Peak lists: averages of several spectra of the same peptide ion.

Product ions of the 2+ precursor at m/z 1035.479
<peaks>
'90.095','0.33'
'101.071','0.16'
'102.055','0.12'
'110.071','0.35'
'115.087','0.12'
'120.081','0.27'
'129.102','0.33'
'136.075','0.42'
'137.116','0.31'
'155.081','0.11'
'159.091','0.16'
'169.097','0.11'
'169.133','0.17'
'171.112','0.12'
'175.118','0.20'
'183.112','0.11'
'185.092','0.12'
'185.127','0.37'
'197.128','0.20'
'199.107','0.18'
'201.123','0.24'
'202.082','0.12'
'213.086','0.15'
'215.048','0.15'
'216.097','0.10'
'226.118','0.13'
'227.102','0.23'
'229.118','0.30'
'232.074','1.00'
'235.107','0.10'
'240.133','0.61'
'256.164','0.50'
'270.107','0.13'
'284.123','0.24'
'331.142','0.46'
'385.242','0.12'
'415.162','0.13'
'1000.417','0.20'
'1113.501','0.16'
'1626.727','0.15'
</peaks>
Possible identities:
* AC(cam)VIPEGMVIGENAEEDAR(+10) | 90%
Mods: carbamidomethylation on C2 and a heavy SILAC label on R19 | Elemental formula: C78[13C]6H138N20[15N]4O32S2 | Calculated mass: 2068.9433 Da | Intensity explained: 35% | Bond coverage: 7 of 18 | Source protein: Glucose-1-phosphate adenylyltransferase (glgC, P0A6V1) | Taxon: Escherichia coli
What each peak is: [(102.06, "imm. E"), (185.13, "y1"), (232.07, "b2"), (256.16, "y2"), (284.12, "int. PEG"), (331.14, "b3"), (415.16, "int. PEGM"), (1000.42, "y9"), (1113.50, "y10"), (1626.73, "y15")]

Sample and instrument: Sample organism: Escherichia coli. Note that fragmentation was by HCD.